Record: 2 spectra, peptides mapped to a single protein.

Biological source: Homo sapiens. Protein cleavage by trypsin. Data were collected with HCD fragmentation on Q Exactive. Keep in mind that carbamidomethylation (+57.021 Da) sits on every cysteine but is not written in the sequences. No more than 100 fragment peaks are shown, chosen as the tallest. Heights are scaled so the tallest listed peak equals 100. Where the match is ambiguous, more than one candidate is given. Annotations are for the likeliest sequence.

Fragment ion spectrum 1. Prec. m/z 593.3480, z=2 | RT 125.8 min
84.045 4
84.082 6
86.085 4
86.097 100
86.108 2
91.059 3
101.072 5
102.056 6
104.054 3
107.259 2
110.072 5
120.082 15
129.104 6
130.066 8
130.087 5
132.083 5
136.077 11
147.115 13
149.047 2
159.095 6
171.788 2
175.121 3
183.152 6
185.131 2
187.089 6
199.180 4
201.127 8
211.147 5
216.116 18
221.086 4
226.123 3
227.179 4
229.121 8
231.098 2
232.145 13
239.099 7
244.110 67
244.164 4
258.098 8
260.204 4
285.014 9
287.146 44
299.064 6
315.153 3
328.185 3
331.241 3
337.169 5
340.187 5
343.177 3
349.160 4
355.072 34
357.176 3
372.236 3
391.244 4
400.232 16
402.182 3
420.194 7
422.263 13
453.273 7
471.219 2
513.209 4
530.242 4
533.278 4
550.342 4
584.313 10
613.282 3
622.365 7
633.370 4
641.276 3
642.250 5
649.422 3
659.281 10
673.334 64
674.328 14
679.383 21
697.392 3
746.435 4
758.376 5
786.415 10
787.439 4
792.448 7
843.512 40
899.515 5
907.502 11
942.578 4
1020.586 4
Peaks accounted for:
86.097 → immonium L/I
244.110 → b2
843.512 → y7
216.116 → a2
147.115 → y1
422.263 → y7^2
584.313 → int PLEIM
453.273 → int PLEI
102.056 → immonium E
129.104 → y1-H2O
84.082 → immonium K-NH3
159.095 → immonium W
340.187 → int PLE
130.087 → y1-NH3
84.045 → immonium E-H2O
633.370 → y5
942.578 → y8
260.204 → y2
391.244 → y3
343.177 → b3
104.054 → immonium M
Putative peptide: GWVPLEIMIK (prob. 99%)

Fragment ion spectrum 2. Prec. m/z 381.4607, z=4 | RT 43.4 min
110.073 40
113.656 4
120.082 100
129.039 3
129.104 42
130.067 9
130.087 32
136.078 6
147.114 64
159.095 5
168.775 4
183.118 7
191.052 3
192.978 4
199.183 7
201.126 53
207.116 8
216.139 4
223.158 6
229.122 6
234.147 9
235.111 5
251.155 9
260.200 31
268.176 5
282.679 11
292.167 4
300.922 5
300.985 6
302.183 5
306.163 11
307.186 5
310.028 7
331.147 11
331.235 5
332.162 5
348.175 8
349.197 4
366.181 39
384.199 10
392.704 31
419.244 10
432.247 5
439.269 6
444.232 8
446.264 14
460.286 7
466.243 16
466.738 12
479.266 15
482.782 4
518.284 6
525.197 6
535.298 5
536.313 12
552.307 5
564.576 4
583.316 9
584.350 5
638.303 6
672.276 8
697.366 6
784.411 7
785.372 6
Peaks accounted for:
120.082 → immonium F
147.114 → y1
201.126 → a2
129.104 → y1-H2O
110.073 → immonium H
366.181 → b3
130.087 → y1-NH3
260.200 → y2
392.704 → y7^2
466.243 → y8^2
479.266 → b4
446.264 → y4
251.155 → int LH
348.175 → b3-H2O
207.116 → int FS-CO
784.411 → y7
697.366 → y6
229.122 → b2
223.158 → int LH-CO
235.111 → int FS
292.167 → y5^2
Putative peptide: DLHILFSNHGEIK (prob. 99%)

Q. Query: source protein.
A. Lupus La protein (SSB, P05455).

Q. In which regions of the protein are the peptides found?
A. GWVPLEIMIK (45-54), DLHILFSNHGEIK (248-260).

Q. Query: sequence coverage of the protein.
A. Coverage 6% (23/408 residues).